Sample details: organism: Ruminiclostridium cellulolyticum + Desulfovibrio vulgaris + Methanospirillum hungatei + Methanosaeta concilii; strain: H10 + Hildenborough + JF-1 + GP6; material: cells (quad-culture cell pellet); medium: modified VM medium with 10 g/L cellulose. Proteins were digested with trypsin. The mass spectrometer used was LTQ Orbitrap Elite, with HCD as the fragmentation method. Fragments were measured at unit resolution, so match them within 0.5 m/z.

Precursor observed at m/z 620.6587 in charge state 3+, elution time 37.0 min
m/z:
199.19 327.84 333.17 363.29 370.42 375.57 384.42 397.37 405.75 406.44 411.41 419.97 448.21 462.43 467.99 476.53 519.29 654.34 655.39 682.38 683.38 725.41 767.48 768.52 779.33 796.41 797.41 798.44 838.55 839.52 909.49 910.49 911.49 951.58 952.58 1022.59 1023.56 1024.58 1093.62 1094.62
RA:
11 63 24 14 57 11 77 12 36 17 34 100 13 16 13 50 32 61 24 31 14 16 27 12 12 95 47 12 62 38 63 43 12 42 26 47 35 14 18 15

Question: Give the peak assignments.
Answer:
- 419.97: b8^2
- 796.41: y7
- 384.42: b7^2
- 327.84: b6^2
- 909.49: y8
- 838.55: b8
- 654.34: b6
- 476.53: b9^2
- 1022.59: y9
- 797.41: y7 M+1
- 910.49: y8 M+1
- 951.58: b9
- 839.52: b8 M+1
- 1023.56: y9 M+1
- 519.29: y5
- 682.38: y6
- 767.48: b7
- 952.58: b9 M+1
- 655.39: b6 M+1
- 333.17: y3
- 1093.62: y10
- 1094.62: y10 M+1
- 683.38: y6 M+1
- 448.21: y4
- 779.33: y7-NH3
- 768.52: b7 M+1

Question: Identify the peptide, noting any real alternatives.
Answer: PNRTANIALLNYADGEK
Posterior probability: 0.99
Could also be: -

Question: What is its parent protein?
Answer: Large ribosomal subunit protein uL2 (rplB, B8I7Y2, Ruminiclostridium cellulolyticum), residues 85 to 101.